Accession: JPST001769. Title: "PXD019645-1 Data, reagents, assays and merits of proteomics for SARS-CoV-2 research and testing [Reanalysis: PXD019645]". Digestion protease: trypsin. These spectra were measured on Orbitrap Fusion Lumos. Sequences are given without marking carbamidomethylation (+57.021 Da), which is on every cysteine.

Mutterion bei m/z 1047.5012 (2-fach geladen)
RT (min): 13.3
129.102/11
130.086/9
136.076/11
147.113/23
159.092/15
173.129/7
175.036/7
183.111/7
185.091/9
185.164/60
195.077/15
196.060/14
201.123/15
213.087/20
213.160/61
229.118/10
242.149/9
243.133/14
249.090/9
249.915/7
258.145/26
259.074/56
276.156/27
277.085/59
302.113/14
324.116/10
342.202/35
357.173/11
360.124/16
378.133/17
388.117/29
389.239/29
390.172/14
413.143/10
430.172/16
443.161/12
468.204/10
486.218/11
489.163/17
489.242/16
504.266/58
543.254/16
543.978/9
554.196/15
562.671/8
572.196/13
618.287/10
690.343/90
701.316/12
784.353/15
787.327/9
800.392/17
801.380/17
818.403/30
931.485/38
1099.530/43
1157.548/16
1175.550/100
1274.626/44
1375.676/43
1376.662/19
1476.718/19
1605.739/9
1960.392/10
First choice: VLEM[Oxidation]ETTVEDLQWDIEK - confident, 99%
Calculated mass: 2092.9875 Da | Mass error: +0.2 ppm
Fragment matches: {"129.102": "y1-H2O", "130.086": "y1-NH3", "147.113": "y1", "159.092": "immonium W", "173.129": "internal TV-CO", "183.111": "internal TV-H2O", "185.164": "a2", "201.123": "internal TV", "213.160": "b2", "229.118": "internal VE", "242.149": "internal LQ", "243.133": "internal LE", "249.090": "internal EM[Oxidation]-CO", "258.145": "y2-H2O", "259.074": "internal EM[Oxidation]-H2O", "276.156": "y2", "277.085": "internal EM[Oxidation]", "302.113": "internal WD", "342.202": "b3", "357.173": "internal DLQ", "360.124": "internal M[Oxidation]ET-H2O", "378.133": "internal M[Oxidation]ET", "389.239": "y3", "390.172": "internal LEM[Oxidation]", "430.172": "internal QWD", "486.218": "internal EDLQ", "489.242": "b4", "504.266": "y4", "543.254": "internal DLQW", "618.287": "b5", "690.343": "y5", "701.316": "b6-H2O", "800.392": "y6-H2O", "801.380": "y6-NH3", "818.403": "y6", "931.485": "y7", "1157.548": "y9-H2O", "1175.550": "y9", "1274.626": "y10", "1375.676": "y11", "1476.718": "y12"}